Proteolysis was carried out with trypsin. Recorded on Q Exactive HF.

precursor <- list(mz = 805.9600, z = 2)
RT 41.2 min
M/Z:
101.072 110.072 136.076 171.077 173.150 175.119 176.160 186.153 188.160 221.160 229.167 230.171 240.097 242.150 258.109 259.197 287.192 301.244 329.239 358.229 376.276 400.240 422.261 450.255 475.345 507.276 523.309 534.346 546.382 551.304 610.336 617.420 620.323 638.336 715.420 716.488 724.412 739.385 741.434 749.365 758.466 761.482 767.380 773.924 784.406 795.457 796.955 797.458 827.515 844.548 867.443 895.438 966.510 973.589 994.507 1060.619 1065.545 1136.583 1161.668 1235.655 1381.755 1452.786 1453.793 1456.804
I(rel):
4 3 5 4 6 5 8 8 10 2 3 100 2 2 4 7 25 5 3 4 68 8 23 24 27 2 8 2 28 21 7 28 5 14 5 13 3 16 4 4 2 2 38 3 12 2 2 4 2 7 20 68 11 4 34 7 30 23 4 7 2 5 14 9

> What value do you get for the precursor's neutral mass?
Evaluating 2 × (m/z − 1.00728) gives 1609.905 Da.

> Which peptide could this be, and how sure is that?
[TMT6plex]-GYTSEQVAAVK[TMT6plex]
Posterior probability: 90%

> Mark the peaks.
101.07 → immonium Q
136.08 → immonium Y
230.17 → whole tag
240.10 → int EQ-18
242.15 → int VAA
258.11 → int EQ
259.20 → a1
287.19 → b1
376.28 → y1
422.26 → a2
450.26 → b2
475.35 → y2
523.31 → a3
546.38 → y3
551.30 → b3
610.34 → a4
617.42 → y4
620.32 → b4-18
638.34 → b4
716.49 → y5
739.39 → a5
749.37 → b5-18
767.38 → b5
796.96 → prec-18(2+)
827.52 → y6-17
844.55 → y6
867.44 → a6
895.44 → b6
966.51 → a7
973.59 → y7
994.51 → b7
1060.62 → y8
1065.55 → b8
1136.58 → b9
1161.67 → y9
1235.66 → b10

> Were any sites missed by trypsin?
No missed cleavages.

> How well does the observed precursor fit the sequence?
The calculated value is m/z 805.9613, and the resulting error is -1.7 ppm.

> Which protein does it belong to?
DnaJ homolog subfamily B member 12 (Dnajb12, Q9QYI4), residues 94 to 104.

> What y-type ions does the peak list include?
y1, y2, y3, y4, y5, y6, y7, y8 and y9.